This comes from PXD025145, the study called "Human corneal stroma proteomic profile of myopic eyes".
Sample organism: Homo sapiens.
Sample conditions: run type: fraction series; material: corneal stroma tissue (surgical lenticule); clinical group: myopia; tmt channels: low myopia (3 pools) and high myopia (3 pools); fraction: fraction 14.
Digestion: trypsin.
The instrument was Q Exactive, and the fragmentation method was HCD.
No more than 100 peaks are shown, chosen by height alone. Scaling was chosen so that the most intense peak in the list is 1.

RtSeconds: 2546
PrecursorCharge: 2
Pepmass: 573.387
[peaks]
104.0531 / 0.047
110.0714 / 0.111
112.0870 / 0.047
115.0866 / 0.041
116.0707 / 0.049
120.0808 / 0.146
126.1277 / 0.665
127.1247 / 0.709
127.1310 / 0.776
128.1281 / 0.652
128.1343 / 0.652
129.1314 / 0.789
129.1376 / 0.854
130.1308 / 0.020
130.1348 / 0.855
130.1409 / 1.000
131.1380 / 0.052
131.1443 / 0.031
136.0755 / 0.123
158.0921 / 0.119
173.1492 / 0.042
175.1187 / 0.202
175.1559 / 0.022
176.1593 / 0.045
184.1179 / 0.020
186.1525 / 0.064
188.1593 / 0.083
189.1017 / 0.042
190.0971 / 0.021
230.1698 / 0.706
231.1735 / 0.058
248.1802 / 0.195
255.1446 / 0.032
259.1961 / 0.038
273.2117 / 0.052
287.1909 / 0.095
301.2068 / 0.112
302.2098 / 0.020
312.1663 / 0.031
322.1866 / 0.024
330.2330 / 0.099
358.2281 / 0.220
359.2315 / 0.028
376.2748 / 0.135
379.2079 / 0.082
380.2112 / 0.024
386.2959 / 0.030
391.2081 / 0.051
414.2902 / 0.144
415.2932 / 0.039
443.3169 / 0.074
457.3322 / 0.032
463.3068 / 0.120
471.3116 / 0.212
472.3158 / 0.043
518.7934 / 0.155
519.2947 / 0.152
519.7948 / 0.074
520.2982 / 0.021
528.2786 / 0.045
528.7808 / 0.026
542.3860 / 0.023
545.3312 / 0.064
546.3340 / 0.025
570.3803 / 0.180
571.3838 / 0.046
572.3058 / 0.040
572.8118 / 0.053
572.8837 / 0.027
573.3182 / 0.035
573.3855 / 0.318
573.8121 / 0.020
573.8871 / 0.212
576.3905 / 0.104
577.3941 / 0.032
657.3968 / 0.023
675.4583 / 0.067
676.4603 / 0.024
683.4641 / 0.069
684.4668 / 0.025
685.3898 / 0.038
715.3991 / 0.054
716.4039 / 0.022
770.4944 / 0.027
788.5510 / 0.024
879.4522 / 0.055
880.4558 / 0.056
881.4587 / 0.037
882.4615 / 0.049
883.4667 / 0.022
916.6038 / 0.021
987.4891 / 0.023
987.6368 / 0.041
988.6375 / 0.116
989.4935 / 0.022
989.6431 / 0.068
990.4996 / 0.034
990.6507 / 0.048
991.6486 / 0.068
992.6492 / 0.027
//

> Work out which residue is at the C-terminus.
Lysine [K].

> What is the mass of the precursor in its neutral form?
That works out to 1144.759 Da: (m/z − 1.00728) × 2.

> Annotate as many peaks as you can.
126.1277 reporter, 127.1247 reporter, 127.1310 reporter, 128.1281 reporter, 128.1343 reporter, 129.1314 reporter, 129.1376 reporter, 130.1308 reporter, 130.1348 reporter, 130.1409 reporter, 131.1380 reporter, 131.1443 reporter, 230.1698 whole tag, 231.1735 whole tag isotope, 259.1961 a1, 287.1909 b1, 330.2330 a2, 358.2281 b2, 359.2315 b2 isotope, 376.2748 y1, 443.3169 a3, 463.3068 y2, 471.3116 b3, 472.3158 b3 isotope, 542.3860 a4, 570.3803 b4, 571.3838 b4 isotope, 573.3855 precursor^2+, 573.8871 precursor^2+ isotope, 576.3905 y3, 577.3941 y3 isotope, 675.4583 y4, 676.4603 y4 isotope, 683.4641 b5, 684.4668 b5 isotope, 770.4944 b6

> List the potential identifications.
{"(+229.16)-GAIVLSK(+229.16)": 0.98}